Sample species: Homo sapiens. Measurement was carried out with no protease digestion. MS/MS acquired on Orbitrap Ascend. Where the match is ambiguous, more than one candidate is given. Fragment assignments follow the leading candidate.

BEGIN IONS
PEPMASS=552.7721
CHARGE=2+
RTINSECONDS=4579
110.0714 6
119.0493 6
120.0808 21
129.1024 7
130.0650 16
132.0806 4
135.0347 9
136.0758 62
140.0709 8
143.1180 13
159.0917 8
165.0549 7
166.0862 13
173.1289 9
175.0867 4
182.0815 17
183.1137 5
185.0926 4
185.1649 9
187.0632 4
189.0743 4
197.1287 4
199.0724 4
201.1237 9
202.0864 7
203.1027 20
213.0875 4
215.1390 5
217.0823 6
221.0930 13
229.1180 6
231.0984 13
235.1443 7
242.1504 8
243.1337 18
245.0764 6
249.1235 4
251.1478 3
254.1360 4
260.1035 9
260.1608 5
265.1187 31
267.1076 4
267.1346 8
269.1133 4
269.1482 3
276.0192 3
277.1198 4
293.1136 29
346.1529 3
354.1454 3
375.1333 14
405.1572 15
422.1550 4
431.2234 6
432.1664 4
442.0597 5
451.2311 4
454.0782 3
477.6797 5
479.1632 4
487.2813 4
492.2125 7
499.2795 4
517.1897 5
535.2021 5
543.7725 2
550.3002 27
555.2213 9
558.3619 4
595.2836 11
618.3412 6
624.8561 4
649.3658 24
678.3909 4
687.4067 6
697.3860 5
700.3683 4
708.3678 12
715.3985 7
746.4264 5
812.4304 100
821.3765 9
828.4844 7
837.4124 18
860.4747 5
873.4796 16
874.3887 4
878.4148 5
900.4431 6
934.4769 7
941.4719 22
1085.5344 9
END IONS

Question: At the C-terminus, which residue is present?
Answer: The residue is phenylalanine (F).

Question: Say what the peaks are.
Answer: 166.0862 (y1); 451.2311 (y3); 550.3002 (y4); 649.3658 (y5); 812.4304 (y6); 941.4719 (y7); 293.1136 (b2); 265.1187 (a2); 120.0808 (immonium F); 136.0758 (immonium Y)

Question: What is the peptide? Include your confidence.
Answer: YEYVVERF
ID confidence: very high
Not ruled out: none found